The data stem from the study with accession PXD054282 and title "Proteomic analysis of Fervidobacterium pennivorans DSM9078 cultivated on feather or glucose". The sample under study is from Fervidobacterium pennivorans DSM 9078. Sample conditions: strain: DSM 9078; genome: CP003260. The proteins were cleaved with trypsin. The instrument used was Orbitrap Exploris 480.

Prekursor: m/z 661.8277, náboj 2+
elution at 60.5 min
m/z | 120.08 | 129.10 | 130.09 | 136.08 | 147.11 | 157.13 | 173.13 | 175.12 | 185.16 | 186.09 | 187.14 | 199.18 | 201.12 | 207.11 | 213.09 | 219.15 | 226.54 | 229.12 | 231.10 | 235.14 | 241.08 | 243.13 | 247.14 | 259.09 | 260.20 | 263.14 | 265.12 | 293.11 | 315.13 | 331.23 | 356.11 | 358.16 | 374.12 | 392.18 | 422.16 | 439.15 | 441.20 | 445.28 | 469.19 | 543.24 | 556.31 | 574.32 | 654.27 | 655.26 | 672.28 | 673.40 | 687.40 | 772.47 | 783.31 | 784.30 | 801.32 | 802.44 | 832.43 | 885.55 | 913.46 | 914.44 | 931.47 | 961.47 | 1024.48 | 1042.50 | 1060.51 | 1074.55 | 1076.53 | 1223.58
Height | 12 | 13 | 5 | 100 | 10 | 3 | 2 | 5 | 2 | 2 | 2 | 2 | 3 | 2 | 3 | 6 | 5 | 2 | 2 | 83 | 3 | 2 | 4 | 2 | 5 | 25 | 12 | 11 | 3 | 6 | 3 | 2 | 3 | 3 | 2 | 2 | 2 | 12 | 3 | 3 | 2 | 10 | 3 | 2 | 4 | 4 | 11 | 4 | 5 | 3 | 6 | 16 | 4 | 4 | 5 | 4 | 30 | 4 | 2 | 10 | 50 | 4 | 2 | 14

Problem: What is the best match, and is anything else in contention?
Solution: VYEEDLENALK (confidence 99%)

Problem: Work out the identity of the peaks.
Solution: 129.10: y1-H2O; 130.09: y1-NH3; 136.08: Imm-Y; 147.11: y1; 186.09: int. NA; 201.12: int. DL-CO; 229.12: int. DL; 231.10: int. EE-CO; 235.14: a2; 241.08: int. EE-H2O; 243.13: int. LE; 259.09: int. EE; 260.20: y2; 263.14: b2; 265.12: int. YE-CO; 293.11: int. YE; 315.13: int. ENA; 331.23: y3; 356.11: int. EED-H2O; 358.16: int. EDL; 374.12: int. EED; 392.18: b3; 422.16: int. YEE; 445.28: y4; 556.31: y5-H2O; 574.32: y5; 687.40: y6; 802.44: y7; 913.46: y8-H2O; 914.44: y8-NH3; 931.47: y8; 1042.50: y9-H2O; 1060.51: y9; 1223.58: y10

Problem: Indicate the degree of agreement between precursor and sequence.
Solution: m/z calculated: 661.8274. Resulting error: +0.5 ppm.

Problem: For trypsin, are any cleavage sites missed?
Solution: There are none.